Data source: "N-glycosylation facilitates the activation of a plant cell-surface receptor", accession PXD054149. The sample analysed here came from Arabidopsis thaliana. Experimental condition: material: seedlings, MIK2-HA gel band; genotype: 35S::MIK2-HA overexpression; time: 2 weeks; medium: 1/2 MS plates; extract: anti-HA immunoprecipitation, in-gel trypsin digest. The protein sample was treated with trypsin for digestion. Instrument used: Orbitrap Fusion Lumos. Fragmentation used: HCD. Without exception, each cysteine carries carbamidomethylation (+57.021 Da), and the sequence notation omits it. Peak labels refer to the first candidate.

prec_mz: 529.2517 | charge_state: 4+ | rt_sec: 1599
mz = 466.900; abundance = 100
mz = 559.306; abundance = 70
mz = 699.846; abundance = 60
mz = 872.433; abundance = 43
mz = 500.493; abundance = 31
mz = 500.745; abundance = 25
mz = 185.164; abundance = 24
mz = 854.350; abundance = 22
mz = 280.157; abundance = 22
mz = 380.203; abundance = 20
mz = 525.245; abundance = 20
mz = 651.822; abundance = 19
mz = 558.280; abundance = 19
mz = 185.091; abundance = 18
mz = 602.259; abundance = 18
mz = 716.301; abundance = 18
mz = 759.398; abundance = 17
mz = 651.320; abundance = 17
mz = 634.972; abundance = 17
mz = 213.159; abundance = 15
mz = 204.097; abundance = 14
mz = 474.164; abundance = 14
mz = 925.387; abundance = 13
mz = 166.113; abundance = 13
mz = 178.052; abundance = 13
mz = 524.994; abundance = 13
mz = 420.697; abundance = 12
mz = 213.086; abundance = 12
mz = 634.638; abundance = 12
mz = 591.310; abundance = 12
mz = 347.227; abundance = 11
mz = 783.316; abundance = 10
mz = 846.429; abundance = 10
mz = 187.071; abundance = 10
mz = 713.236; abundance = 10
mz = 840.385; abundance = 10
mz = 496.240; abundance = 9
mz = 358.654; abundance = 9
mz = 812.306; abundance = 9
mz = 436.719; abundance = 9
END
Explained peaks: 185.09 is a(2); 213.09 is b(2); 280.16 is y(5)(2+); 347.23 is y(3); 358.65 is b(6)(2+); 436.72 is y(8)(2+); 466.90 is y(12)(3+); 474.16 is b(4); 500.49 is y(17)(4+); 500.75 is y(17)(4+) isotope; 524.99 is precursor-NH3(4+); 525.25 is precursor-NH3(4+) isotope; 558.28 is y(10)(2+); 559.31 is y(5); 602.26 is b(5); 634.64 is y(16)(3+); 634.97 is y(16)(3+) isotope; 651.32 is y(11)(2+); 651.82 is y(11)(2+) isotope; 699.85 is y(12)(2+); 716.30 is b(6); 872.43 is y(8)
ID: DPNM(ox)KNPWDKPTDPDSIK
Confidence in the match: 0.99
PTMs: oxidation on M4 | Formula: C91H140N24O32S | Theoretical neutral mass: 2112.9786 Da | Error: -0.4 ppm | Explained intensity: 70% | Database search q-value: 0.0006 | Protein's organism: Arabidopsis thaliana | Residues whose order the peaks leave open: N3-M4, D9-K10, P11-D13, P14-D15, S16-K18